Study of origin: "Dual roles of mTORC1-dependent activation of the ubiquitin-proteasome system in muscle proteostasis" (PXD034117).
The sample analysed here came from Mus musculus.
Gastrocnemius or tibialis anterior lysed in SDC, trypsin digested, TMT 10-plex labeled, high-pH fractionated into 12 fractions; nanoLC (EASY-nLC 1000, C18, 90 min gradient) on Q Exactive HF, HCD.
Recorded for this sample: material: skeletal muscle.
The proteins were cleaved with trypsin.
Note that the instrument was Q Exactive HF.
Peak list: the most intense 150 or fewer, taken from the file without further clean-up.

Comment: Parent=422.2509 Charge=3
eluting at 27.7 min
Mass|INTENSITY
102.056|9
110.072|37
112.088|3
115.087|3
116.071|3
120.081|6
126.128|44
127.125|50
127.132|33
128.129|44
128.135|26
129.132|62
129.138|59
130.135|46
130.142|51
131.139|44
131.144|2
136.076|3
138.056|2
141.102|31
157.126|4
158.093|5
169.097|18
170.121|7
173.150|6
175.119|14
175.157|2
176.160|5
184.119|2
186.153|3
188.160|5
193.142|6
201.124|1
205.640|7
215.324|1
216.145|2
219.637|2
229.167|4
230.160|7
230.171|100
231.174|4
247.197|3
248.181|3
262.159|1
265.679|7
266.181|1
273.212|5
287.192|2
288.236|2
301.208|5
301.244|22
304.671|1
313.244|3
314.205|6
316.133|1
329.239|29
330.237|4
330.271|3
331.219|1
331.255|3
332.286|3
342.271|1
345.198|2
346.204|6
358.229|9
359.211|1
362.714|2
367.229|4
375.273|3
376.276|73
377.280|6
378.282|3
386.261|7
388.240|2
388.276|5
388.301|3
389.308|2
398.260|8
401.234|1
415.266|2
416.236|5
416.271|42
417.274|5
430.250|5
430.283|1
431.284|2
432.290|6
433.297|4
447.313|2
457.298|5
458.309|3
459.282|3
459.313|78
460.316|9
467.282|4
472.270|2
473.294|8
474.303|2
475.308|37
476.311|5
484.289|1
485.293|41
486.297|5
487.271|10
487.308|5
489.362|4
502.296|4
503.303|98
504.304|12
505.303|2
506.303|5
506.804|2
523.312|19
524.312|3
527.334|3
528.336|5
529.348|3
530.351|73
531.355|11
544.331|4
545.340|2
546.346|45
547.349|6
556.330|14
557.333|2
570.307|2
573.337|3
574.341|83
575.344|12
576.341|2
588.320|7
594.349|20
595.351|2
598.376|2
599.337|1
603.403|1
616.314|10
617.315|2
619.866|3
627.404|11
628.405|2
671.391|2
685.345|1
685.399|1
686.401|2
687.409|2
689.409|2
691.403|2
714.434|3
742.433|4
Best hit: (tmt)-VSSAPAM(ox)K(tmt)
Conf.: confident
Calculated monoisotopic mass: 1263.7263 Da; Precursor error: +3.6 ppm; Explained intensity: 80%; Bond coverage: 7 of 7; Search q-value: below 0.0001; Residues the ladder does not order: none
Peak identities:
m/z 126.128: reporter
m/z 127.125: reporter
m/z 127.132: reporter
m/z 128.129: reporter
m/z 128.135: reporter
m/z 129.132: reporter
m/z 129.138: reporter
m/z 130.135: reporter
m/z 130.142: reporter
m/z 131.139: reporter
m/z 131.144: reporter
m/z 141.102: int(AP-CO)
m/z 169.097: int(AP)
m/z 230.160: y2-CH4SO^2
m/z 230.171: cleaved tag
m/z 231.174: cleaved tag M+1
m/z 262.159: y2^2
m/z 301.244: a1
m/z 314.205: y4-CH4SO^2
m/z 316.133: int(PAM(ox))
m/z 329.239: b1
m/z 346.204: y4^2
m/z 376.276: y1
m/z 377.280: y1 M+1
m/z 378.282: y1 M+2
m/z 388.276: a2
m/z 398.260: b2-H2O
m/z 416.236: y6-H2O^2
m/z 416.271: b2
m/z 417.274: b2 M+1
m/z 459.313: y2-CH4SO
m/z 460.316: y2-CH4SO M+1
m/z 475.308: a3
m/z 476.311: a3 M+1
m/z 485.293: b3-H2O
m/z 486.297: b3-H2O M+1
m/z 503.303: b3
m/z 504.304: b3 M+1
m/z 505.303: y2-H2O
m/z 523.312: y2
m/z 524.312: y2 M+1
m/z 530.351: y3-CH4SO
m/z 531.355: y3-CH4SO M+1
m/z 546.346: a4
m/z 547.349: a4 M+1
m/z 556.330: b4-H2O
m/z 557.333: b4-H2O M+1
m/z 574.341: b4
m/z 575.344: b4 M+1
m/z 576.341: y3-H2O
m/z 594.349: y3
m/z 595.351: y3 M+1
m/z 627.404: y4-CH4SO
m/z 628.405: y4-CH4SO M+1
m/z 671.391: b5
m/z 691.403: y4
m/z 714.434: a6
m/z 742.433: b6